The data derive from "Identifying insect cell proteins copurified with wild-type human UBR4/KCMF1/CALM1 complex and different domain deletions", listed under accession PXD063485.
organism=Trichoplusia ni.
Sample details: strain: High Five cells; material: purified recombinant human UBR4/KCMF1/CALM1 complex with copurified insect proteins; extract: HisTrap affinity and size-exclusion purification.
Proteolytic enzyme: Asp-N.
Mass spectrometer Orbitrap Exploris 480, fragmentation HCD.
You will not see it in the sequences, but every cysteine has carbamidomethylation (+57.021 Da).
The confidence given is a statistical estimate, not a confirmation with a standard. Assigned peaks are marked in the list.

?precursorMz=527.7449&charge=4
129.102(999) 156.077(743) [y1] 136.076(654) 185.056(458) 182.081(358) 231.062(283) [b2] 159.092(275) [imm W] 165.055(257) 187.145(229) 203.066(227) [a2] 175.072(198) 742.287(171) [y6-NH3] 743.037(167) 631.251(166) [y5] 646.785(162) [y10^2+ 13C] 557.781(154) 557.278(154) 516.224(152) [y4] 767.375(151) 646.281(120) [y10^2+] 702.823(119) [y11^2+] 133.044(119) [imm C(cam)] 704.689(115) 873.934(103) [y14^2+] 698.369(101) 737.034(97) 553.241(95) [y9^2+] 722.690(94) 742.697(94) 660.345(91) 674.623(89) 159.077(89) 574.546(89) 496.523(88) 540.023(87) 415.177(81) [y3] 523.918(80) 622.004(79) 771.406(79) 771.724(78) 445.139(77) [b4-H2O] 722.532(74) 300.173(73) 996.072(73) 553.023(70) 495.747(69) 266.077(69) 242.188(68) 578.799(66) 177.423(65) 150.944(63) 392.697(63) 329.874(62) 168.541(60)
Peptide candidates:
1) DDMTLKIWSMKQDTCVH [near certain, 99%]
Calculated mass: 2106.9537 Da; Mass error: -1.5 ppm; Intensity explained: 33%; Cleavages seen: 9 of 16; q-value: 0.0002; Precursor neutral mass: 2106.950 Da